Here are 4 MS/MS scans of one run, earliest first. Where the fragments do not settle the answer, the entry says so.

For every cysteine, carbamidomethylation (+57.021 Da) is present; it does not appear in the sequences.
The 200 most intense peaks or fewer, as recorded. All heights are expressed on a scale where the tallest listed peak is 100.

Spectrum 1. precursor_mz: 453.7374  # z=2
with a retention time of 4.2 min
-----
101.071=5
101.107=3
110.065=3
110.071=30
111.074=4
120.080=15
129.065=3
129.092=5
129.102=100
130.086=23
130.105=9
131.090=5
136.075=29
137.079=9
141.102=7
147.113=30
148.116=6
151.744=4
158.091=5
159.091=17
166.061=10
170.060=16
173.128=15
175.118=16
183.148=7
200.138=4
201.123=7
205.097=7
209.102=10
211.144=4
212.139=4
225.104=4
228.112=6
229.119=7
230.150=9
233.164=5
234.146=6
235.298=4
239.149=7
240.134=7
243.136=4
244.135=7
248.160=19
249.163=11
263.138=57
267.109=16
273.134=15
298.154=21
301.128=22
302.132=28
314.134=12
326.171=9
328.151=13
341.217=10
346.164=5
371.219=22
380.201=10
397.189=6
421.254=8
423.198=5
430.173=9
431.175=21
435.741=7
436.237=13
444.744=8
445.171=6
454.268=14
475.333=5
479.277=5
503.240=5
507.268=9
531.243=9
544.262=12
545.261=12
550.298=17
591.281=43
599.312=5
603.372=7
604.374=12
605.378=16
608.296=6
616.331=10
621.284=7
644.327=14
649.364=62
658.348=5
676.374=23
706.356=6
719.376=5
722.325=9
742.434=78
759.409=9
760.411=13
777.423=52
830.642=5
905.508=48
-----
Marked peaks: none made
Potential peptides: unidentified

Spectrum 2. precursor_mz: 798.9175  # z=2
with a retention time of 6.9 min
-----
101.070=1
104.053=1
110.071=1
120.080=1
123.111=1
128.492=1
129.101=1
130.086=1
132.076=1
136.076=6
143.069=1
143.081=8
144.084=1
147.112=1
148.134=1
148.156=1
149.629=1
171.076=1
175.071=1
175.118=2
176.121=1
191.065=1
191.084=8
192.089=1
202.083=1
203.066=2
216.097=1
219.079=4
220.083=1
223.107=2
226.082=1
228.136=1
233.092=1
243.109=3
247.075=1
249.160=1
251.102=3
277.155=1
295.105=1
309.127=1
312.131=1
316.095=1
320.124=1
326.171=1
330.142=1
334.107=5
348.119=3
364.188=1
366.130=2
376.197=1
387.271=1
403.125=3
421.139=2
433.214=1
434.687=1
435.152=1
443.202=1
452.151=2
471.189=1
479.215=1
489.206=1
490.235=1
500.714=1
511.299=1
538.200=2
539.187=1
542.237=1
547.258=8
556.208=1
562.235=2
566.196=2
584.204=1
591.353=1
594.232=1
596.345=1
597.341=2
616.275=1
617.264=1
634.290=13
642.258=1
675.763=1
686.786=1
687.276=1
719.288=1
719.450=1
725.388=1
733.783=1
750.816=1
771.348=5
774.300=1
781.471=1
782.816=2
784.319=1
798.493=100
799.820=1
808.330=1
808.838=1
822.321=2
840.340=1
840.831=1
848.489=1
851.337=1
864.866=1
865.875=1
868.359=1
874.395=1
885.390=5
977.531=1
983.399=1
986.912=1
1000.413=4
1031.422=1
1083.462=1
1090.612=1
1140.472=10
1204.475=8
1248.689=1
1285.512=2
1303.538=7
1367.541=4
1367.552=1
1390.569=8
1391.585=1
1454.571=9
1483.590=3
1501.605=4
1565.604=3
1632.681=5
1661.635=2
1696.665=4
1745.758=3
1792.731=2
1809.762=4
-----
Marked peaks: 147.112 (y1), 591.353 (y5), 719.450 (y6), 848.489 (y7), 977.531 (y8), 1090.612 (y9), 596.345 (y10++), 1248.689 (y11), 725.388 (y13++), 129.101 (y1-H2O), 130.086 (y1-NH3), 489.206 (b5-H2O), 120.080 (Imm-F), 136.076 (Imm-Y)
Potential peptides:
1) FSNGTIEEKPALYK, probability 0.60
Likely interfering peptide: SMDSYLNQSYGM(ox)DNHSGGGGGSR, charge 3, m/z 798.32; its peaks: 175.118 (y1), 219.079 (b2), 334.107 (b3), 376.197 (y4), 421.139 (b4), 433.214 (y5), 490.235 (y6), 547.258 (y7), 584.204 (b5), 634.290 (y8), 771.348 (y9), 885.390 (y10), 1000.413 (y11), 1204.475 (y13), 1367.541 (y14), 1454.571 (y15), 1696.665 (y17), 1809.762 (y18)

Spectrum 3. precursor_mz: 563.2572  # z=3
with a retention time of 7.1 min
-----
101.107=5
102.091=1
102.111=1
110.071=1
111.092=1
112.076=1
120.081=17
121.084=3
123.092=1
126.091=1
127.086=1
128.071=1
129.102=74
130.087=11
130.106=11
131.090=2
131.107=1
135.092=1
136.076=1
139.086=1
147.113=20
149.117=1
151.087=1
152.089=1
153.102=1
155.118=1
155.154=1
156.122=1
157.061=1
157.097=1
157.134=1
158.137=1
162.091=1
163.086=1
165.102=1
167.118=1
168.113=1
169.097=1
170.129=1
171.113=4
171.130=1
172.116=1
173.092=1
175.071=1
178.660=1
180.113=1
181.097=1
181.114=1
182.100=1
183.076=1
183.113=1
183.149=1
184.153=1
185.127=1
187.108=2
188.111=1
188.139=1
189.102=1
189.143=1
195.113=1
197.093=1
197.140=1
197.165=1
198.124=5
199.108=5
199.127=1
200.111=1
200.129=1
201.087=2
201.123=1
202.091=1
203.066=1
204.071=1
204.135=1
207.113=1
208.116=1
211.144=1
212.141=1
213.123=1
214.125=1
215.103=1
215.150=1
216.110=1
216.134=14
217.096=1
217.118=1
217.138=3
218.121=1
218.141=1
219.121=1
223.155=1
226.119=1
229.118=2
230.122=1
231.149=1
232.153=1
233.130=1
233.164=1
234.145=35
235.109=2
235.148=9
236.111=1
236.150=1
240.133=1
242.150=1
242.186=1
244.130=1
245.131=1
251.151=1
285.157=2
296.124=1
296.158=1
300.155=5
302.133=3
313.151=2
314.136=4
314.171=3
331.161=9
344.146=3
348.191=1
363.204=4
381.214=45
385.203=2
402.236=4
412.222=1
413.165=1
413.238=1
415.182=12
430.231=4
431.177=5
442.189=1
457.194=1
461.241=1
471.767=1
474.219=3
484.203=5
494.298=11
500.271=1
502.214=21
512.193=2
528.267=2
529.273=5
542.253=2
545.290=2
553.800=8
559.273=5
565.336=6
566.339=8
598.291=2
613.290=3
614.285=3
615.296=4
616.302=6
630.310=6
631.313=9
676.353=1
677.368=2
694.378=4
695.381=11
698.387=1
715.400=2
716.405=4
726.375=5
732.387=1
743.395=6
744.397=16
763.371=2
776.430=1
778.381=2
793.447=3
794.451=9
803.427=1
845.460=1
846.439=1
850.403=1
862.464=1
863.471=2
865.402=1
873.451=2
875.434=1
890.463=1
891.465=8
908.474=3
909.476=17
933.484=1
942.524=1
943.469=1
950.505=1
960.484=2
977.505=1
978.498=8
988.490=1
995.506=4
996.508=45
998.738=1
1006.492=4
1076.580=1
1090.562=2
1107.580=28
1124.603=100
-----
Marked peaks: none made
Potential peptides: none found

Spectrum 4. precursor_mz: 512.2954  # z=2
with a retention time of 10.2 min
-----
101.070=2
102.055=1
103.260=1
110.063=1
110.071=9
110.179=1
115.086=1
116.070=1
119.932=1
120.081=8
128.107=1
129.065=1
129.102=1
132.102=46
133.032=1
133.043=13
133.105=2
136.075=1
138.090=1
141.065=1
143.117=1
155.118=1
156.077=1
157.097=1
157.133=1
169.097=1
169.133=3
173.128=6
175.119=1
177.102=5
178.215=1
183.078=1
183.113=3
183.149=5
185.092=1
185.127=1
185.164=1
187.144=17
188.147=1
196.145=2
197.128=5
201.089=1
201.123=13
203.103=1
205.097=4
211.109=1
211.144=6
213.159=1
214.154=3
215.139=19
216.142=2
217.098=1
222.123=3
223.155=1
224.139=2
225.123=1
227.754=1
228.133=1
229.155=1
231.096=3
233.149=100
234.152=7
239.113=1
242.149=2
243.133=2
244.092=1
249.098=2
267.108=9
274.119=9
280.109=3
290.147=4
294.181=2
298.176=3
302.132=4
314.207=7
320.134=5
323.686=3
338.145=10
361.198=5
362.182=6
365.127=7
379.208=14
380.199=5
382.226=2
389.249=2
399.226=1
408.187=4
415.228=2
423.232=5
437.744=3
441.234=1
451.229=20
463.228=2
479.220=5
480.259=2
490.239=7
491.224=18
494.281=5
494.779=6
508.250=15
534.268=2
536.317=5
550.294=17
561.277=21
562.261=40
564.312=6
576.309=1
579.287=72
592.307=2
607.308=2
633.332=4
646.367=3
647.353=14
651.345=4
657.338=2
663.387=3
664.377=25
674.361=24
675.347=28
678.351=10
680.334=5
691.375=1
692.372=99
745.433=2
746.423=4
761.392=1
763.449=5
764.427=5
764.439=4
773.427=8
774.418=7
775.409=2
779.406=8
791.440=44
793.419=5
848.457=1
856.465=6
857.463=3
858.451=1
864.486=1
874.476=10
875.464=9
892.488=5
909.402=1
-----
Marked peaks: none made
Potential peptides: unknown

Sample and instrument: The data also served to build spectral libraries for DIA and PRM assays of SARS-CoV-2 proteins. The peptides come from proteins digested with trypsin. MS/MS acquired on Orbitrap Fusion Lumos.